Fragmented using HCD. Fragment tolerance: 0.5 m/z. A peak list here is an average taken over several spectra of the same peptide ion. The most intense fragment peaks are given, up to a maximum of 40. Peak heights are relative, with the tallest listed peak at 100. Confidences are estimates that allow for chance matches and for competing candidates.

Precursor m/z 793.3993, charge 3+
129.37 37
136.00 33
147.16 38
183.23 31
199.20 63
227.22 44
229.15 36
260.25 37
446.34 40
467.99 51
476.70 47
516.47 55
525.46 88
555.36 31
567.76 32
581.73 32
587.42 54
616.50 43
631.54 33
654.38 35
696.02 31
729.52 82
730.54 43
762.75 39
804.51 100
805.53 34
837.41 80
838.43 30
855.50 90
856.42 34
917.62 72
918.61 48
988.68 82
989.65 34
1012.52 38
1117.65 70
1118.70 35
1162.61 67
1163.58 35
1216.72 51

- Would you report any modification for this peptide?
  No.

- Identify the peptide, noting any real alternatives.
  SQSDHVGGSPPIVEAINDESVLK, 0.99

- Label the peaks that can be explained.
  147.16: y1 | 260.25: y2 | 446.34: y4 | 804.51: y7 | 917.62: y8 | 988.68: y9 | 1117.65: y10 | 1216.72: y11 | 762.75: y14²⁺ | 555.36: b5 | 654.38: b6 | 855.50: b9 | 476.70: b10²⁺ | 525.46: b11²⁺ | 1162.61: b12 | 581.73: b12²⁺ | 631.54: b13²⁺ | 696.02: b14²⁺ | 837.41: b9-H2O | 805.53: y7 iso1 | 838.43: b9-H2O iso1 | 856.42: b9 iso1 | 918.61: y8 iso1 | 989.65: y9 iso1 | 1118.70: y10 iso1 | 1163.58: b12 iso1

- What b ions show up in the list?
  b5, b6, b9, b10, b11, b12, b13 and b14.

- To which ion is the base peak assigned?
  Assignment for m/z 804.51: y7, i.e. the last 7 residues (NDESVLK), charge 1+.

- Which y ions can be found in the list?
  y1, y2, y4, y7, y8, y9, y10, y11 and y14.